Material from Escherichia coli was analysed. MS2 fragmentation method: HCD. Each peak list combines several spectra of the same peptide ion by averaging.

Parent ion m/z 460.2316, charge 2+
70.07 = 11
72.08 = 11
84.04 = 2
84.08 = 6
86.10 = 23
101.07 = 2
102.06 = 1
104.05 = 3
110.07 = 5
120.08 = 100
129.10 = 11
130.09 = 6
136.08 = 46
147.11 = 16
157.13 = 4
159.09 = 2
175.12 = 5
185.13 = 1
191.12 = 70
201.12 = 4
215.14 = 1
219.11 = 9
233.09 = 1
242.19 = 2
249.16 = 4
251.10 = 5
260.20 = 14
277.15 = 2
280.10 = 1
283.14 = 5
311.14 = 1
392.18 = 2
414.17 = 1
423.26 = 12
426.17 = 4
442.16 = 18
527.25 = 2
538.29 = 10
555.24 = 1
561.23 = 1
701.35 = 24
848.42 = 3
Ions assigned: y1 = 147.11; y2 = 260.20; y3 = 423.26; y4 = 538.29; y5 = 701.35; y6 = 848.42; b2 = 219.11; y1-H2O = 129.10; y1-NH3 = 130.09; y2-H2O = 242.19; a2 = 191.12; internal YL-CO = 249.16; internal YL = 277.15; internal FY-CO = 283.14; internal FY = 311.14; internal DYL = 392.18; internal FYD = 426.17; internal YDY = 442.16; internal YDYL = 555.24; Imm-K-NH3 = 84.08; Imm-L/I = 86.10; Imm-F = 120.08; Imm-Y = 136.08
Ranking:
1. AFYDYLK 0.99
PTMs: none | Formula: C46H62N8O12 | Calculated monoisotopic mass: 918.4487 Da | Matched intensity: 86% | Protein match: Molybdate-binding protein ModA (modA, P37329) | Protein positions: 235-241 | Taxon: Escherichia coli | Order taken from the database: none